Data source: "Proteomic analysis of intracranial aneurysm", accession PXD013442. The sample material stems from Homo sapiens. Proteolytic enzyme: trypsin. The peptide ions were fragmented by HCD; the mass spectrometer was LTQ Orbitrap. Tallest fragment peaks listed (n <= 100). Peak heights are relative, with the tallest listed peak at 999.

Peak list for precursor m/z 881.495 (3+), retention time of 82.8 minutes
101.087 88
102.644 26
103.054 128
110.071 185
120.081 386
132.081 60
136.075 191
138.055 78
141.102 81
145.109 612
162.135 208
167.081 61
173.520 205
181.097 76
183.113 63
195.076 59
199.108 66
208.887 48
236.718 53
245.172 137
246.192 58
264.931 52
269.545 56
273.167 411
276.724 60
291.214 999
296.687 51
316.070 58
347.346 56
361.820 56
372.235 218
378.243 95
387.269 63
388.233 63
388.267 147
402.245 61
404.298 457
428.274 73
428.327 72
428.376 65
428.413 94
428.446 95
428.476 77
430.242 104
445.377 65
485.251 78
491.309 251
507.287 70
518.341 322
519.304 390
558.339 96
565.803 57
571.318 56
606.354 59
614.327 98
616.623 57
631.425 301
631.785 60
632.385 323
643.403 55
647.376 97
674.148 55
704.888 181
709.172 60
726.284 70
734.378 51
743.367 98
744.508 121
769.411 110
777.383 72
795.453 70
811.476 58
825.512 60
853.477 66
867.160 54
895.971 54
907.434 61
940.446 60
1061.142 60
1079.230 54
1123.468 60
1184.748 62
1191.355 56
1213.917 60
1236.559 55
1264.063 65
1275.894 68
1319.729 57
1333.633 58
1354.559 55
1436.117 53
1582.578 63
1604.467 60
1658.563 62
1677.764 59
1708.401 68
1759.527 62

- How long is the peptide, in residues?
  Length: 18 residues.

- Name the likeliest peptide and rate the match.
  - (+144.10)-QVFLYPEK(+144.10)DEPTYILNIK(+144.10) 99%

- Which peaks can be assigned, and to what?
  291.214 -> y1; 404.298 -> y2; 518.341 -> y3; 631.425 -> y4; 744.508 -> y5; 811.476 -> y11++; 273.167 -> b1; 372.235 -> b2; 519.304 -> b3; 632.385 -> b4; 795.453 -> b5; 647.376 -> b8++; 704.888 -> b9++; 769.411 -> b10++; 387.269 -> y2-NH3; 245.172 -> a1; 491.309 -> a3; 181.097 -> internal PT-H2O; 199.108 -> internal PT; 388.233 -> internal K(+144.10)D; 402.245 -> internal EK(+144.10); 614.327 -> internal PEK(+144.10)D; 743.367 -> internal PEK(+144.10)DE; 120.081 -> F immonium; 136.075 -> Y immonium; 145.109 -> whole tag